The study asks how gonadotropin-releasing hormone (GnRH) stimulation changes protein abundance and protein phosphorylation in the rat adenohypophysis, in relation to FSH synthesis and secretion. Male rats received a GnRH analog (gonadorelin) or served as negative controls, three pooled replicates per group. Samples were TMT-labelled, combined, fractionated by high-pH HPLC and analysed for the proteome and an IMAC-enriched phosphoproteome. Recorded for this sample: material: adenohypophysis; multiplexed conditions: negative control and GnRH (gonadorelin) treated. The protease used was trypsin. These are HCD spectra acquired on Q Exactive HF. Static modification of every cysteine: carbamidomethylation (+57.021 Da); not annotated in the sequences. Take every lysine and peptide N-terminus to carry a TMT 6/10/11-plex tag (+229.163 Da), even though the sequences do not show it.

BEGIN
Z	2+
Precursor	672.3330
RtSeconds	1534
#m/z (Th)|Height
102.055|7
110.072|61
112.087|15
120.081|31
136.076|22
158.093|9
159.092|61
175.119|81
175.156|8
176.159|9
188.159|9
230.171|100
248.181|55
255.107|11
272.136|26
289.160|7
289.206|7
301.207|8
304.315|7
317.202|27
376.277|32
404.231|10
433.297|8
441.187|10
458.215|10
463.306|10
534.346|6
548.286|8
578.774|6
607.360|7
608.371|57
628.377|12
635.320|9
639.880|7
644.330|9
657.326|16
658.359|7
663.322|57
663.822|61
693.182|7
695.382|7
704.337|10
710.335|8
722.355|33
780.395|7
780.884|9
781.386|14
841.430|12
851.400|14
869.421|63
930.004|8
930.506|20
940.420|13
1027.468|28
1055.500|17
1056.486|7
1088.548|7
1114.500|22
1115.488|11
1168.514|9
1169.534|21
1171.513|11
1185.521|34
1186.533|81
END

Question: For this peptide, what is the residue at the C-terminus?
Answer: Arginine, R.

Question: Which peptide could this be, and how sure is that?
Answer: SSGSSSFWNR
Probability correct: 99%
Could also be: none close

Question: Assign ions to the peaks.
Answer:
  175.119 y1
  289.160 y2
  940.420 y8
  1027.468 y9
  317.202 b1
  404.231 b2
  548.286 b4
  635.320 b5
  722.355 b6
  869.421 b7
  1055.500 b8
  1169.534 b9
  158.093 y1-NH3
  272.136 y2-NH3
  458.215 y3-NH3
  704.337 b6-H2O
  851.400 b7-H2O
  289.206 a1
  841.430 a7
  663.322 parent-H2O++
  663.822 parent-NH3++
  112.087 imm. R-NH3
  120.081 imm. F
  159.092 imm. W
  230.171 intact tag